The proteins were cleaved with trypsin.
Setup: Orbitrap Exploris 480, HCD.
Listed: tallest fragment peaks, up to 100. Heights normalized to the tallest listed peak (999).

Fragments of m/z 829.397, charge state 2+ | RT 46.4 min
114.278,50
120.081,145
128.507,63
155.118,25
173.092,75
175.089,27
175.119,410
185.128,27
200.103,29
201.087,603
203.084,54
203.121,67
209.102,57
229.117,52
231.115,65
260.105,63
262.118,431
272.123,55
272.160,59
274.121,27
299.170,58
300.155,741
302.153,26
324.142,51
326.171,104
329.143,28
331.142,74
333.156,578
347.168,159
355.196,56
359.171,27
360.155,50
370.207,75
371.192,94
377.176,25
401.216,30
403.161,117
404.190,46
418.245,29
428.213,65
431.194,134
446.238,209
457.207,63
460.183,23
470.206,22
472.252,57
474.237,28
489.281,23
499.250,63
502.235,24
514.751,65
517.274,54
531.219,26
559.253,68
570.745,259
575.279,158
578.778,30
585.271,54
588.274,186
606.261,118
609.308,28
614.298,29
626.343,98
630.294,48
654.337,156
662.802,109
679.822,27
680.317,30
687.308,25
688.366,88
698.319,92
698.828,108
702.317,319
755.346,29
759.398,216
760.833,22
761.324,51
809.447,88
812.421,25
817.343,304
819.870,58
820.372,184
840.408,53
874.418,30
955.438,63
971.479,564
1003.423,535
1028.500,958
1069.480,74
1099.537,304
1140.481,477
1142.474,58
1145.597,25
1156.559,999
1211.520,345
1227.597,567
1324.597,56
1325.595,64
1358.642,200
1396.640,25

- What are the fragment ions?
  a2: 173.092
MA-CO internal: 175.089
y1: 175.119
AI internal: 185.128
AGA internal: 200.103
b2: 201.087
MA internal: 203.084
VM-CO internal: 203.121
EV internal: 229.117
VM internal: 231.115
MAG internal: 260.105
VGD internal: 272.123
a3: 272.160
b3: 300.155
VMA internal: 302.153
MAGA internal: 331.142
y3: 347.168
b4: 431.194
y4: 446.238
a5: 474.237
b5: 502.235
y10 2+: 514.751
b6: 559.253
y5: 575.279
y12 2+: 578.778
y13 2+: 614.298
b7: 630.294
y14 2+: 679.822
b8: 687.308
y6: 688.366
y7: 759.398
y8: 874.418
y9: 971.479
y10: 1028.500
y11: 1099.537
y12: 1156.559
y13: 1227.597
y14: 1358.642

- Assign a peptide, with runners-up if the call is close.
  1) AEVMAGAGPDAIEVGDR (confident)